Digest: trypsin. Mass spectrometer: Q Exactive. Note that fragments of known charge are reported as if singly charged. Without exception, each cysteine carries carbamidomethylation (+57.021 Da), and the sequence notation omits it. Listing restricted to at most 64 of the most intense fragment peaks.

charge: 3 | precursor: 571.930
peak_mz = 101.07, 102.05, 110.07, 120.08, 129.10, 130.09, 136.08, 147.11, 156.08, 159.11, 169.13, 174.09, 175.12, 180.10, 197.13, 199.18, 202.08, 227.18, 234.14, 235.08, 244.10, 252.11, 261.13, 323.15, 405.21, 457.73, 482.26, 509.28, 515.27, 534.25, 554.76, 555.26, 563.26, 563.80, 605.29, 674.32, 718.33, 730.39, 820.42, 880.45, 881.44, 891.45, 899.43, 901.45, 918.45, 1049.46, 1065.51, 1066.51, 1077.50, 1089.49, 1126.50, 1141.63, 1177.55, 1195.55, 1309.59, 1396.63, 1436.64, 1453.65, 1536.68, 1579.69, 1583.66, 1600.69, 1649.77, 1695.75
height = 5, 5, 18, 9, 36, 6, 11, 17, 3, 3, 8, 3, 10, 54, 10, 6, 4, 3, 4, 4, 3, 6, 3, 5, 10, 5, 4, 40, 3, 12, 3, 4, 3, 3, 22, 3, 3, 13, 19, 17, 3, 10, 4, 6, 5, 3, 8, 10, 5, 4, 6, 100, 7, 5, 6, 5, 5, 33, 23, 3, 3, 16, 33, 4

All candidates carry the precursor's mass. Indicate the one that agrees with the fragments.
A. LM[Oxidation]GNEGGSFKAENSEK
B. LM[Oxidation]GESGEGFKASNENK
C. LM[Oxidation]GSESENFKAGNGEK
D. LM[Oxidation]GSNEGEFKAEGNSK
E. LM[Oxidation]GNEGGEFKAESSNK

D
Matches (b and y ions) = 6 for A, 5 for B, 6 for C, 14 for D and 5 for E.

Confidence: 0.99
Peaks accounted for: 147.11 = y1, 234.14 = y2, 405.21 = y4, 534.25 = y5, 605.29 = y6, 880.45 = y8, 1066.51 = y10, 1195.55 = y11, 1396.63 = y13, 1453.65 = y14, 1600.69 = y15, 261.13 = b2, 555.26 = b10 2+, 1309.59 = b12, 129.10 = y1-H2O, 130.09 = y1-NH3, 1177.55 = y11-H2O, 1436.64 = y14-NH3, 718.33 = y14-H2O 2+, 1536.68 = y15-CH4SO, 1583.66 = y15-NH3, 197.13 = b2-CH4SO, 102.05 = imm E, 120.08 = imm F